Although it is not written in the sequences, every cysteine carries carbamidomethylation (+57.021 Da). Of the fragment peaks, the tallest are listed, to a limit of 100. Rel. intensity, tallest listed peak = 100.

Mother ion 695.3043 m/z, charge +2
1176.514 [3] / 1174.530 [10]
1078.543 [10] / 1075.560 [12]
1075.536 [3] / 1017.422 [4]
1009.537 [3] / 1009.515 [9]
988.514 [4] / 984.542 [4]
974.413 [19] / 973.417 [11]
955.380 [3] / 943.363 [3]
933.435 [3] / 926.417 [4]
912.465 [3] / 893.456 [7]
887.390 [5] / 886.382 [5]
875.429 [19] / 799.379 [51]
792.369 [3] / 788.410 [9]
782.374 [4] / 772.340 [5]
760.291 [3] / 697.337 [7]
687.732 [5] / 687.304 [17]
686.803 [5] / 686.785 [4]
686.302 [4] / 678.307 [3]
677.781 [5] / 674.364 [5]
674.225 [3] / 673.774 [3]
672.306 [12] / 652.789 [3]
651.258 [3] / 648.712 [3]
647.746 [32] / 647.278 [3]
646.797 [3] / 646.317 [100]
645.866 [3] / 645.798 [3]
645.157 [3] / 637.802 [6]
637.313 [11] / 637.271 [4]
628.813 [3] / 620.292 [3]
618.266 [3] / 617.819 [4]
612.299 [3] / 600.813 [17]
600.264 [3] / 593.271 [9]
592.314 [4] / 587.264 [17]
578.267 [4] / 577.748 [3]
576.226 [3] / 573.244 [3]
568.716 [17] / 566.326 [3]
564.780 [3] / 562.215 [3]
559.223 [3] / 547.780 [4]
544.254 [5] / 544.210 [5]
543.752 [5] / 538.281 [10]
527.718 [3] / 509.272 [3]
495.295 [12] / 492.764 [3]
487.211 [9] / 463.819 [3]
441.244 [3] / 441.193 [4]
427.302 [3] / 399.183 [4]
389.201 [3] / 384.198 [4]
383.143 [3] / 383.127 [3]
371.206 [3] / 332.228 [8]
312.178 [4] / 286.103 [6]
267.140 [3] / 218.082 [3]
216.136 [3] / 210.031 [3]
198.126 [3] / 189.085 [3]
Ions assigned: 189.085 -> a2; 286.103 -> b3-H2O; 332.228 -> y3; 399.183 -> b4-H2O; 427.302 -> y4-H2O; 487.211 -> y8^2+; 538.281 -> y10-H3PO4^2+; 543.752 -> y9^2+; 544.254 -> y9^2+ M+1; 578.267 -> y10-H2O^2+; 587.264 -> y10^2+; 600.264 -> b6-H2O; 618.266 -> b6; 646.317 -> precursor-H3PO4^2+; 674.364 -> y6-H3PO4; 686.302 -> precursor-H2O^2+; 686.803 -> precursor-H2O^2+ M+1; 760.291 -> b7-H2O; 772.340 -> y6; 788.410 -> y7-H3PO4; 875.429 -> y8-H3PO4; 886.382 -> y7; 887.390 -> y7 M+1; 973.417 -> y8; 988.514 -> y9-H3PO4; 1017.422 -> b10-H3PO4; 1075.560 -> y10-H3PO4
Potential peptides: {"SESLSNCS[+79.9663]IGKK": "99%"}
PTMs: phosphorylation on S8 | Theoretical neutral mass: 1388.6007 Da | Share of listed intensity explained: 39% | Bonds covered: 6 of 11 | Neutral mass: 1388.594 Da | Residues whose order the peaks leave open: S1-E2, C7-I9, G10-K12

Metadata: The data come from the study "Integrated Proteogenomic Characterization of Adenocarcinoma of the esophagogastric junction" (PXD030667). Organism: Homo sapiens. The digestion used trypsin. Mass spectrometer used: autoflex.